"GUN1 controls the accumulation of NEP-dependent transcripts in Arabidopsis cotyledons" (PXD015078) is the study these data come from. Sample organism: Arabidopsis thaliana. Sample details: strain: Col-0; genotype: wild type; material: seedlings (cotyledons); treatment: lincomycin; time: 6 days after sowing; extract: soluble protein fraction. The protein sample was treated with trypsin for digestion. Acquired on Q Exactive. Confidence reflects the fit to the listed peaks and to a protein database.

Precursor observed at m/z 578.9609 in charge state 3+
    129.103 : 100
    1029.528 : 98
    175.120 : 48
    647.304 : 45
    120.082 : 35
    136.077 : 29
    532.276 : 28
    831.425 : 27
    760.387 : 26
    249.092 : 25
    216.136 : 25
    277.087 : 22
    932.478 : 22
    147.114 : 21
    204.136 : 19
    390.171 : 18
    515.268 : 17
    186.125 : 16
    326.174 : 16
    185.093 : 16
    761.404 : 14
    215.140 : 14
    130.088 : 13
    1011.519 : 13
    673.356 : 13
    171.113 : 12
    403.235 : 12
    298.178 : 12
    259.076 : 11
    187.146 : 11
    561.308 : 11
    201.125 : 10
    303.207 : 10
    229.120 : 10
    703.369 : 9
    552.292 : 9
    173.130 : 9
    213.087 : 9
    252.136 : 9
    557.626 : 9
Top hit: M[Oxidation]EITSKPTALDELDR, 99%
Modifications: oxidation on M1; Molecular formula: C72H123N19O28S; Error: +5.9 ppm; Bond coverage: 10 of 14; Order not shown by the fragments: M1-E2, T4-K6, L13-D14
Labelled peaks: 175.12 y(1) +R | 403.24 y(3) +LD | 532.28 y(4) +E | 647.30 y(5) +D | 760.39 y(6) +L | 831.43 y(7) +A | 932.48 y(8) +T | 1029.53 y(9) +P | 515.27 y(9)++ | 673.36 y(12)++ +TSK | 277.09 b(2) +M[Oxidation]E | 390.17 b(3) +I | 1011.52 y(9)-H2O | 213.09 b(2)-CH4SO | 259.08 b(2)-H2O | 326.17 b(3)-CH4SO | 249.09 a(2) | 557.63 prec-CH4SO+++ | 187.15 int. IT-CO | 201.13 int. LD-CO | 215.14 int. IT | 216.14 int. SK | 229.12 int. LD